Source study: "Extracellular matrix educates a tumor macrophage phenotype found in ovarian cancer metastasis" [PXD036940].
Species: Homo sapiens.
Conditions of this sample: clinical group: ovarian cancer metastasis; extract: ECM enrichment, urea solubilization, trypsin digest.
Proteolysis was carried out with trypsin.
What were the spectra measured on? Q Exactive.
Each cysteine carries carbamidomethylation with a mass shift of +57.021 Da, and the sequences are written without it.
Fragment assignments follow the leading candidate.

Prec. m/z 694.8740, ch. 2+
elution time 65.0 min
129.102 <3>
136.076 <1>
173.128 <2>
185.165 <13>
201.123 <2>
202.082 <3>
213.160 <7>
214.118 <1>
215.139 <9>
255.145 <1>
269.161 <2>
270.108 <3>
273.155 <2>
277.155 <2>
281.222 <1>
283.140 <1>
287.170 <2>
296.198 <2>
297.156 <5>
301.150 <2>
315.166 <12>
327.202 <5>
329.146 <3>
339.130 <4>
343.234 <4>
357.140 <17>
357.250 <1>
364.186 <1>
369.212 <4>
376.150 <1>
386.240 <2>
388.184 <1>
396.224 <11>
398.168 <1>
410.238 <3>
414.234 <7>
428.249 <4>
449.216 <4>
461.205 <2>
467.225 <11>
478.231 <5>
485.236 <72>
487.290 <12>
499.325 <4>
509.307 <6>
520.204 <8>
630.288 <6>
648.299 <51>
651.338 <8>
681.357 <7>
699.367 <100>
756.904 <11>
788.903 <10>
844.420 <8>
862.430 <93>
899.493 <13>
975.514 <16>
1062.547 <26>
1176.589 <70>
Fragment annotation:
y2 +PV 215.139
y3 +K 343.234
y5 +GS 487.290
y7 +PD 699.367
y8 +Y 862.430
y9 +L 975.514
y10 +S 1062.547
y11 +N 1176.589
b2 +LV 213.160
b3 +N 327.202
b4 +S 414.234
y7-18 681.357
y8-18 844.420
b4-18 396.224
b5-18 509.307
a2 185.165
a4 386.240
internal-SL-28 173.128
internal-SL 201.123
internal-NS 202.082
internal-VN 214.118
internal-GSK-18 255.145
internal-PDG 270.108
internal-GSK 273.155
internal-LY 277.155
internal-VNS-18 283.140
internal-NSL-18 297.156
internal-VNS 301.150
internal-NSL 315.166
internal-PDGS 357.140
internal-SLY 364.186
internal-YPD 376.150
internal-DGSK 388.184
internal-NSLY 478.231
internal-PDGSK 485.236
Y immonium 136.076
ID: LVNSLYPDGSKPV, 0.99
Precursor error: -0.9 ppm
Share of listed intensity explained: 77%
Cleavages seen: 8 of 12
Protein match: Transgelin (TAGLN, Q01995)
Protein's organism: Homo sapiens
Observed mass: 1387.733 Da
Order taken from the database: L1-V2, P7-D8, G9-S10, P12-V13